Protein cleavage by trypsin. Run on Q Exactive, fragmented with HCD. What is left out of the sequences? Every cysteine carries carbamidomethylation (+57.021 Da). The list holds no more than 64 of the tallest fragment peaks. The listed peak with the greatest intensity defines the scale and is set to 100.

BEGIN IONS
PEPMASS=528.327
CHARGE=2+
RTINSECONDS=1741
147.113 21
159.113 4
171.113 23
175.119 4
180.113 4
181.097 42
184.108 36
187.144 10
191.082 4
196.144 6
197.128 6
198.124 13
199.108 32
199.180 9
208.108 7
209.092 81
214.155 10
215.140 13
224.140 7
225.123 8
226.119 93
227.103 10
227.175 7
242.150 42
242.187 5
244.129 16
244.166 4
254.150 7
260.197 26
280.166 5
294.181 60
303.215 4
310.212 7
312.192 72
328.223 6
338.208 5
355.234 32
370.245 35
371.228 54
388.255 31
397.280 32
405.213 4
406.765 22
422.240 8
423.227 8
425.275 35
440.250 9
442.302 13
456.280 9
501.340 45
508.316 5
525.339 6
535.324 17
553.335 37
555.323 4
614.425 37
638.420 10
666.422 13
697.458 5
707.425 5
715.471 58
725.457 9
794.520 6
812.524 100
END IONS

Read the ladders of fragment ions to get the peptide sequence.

The neutral mass of the precursor (m/z 528.327, 2+) is 1054.639 Da.

y ions: C-terminus first, starting mass water plus a proton (19.018):
y1 147.113: +128.095 = K
y2 260.197: +113.084 = L/I
y3 388.255: +128.058 = Q
y4 501.340: +113.085 = L/I
y5 614.425: +113.085 = L/I
y6 715.471: +101.046 = T
y7 812.524: +97.053 = P
Step from the final y ion to the whole peptide (MH+): 243.12 = tentatively D + K, or R + S, order unknown

Sequence with mass gaps: [243.12]PTLLQLK. Each L may be isoleucine.

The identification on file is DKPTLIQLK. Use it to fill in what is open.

243.12 = DK (calculated 243.122)
Calculated mass 1054.639 Da; observed 1054.639 Da.

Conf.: firm
Peak labels: {"y1+": 147.113, "y2+": 260.197, "y3+": 388.255, "y4+": 501.340, "y5+": 614.425, "y6+": 715.471, "y7+": 812.524, "y7++": 406.765, "b2+": 244.129, "y2-H2O+": 242.187, "y3-H2O+": 370.245, "y3-NH3+": 371.228, "y6-H2O+": 697.458, "y7-H2O+": 794.520, "b2-H2O+": 226.119, "b2-NH3+": 227.103, "int(PTL-H2O)": 294.181, "int(TLI-H2O)": 310.212, "int(PTL)": 312.192, "int(TLI)": 328.223, "int(LIQ)": 355.234, "int(PTLI)": 425.275, "int(TLIQ)": 456.280, "int(PTLIQ)": 553.335, "int(PTLIQL)": 666.422}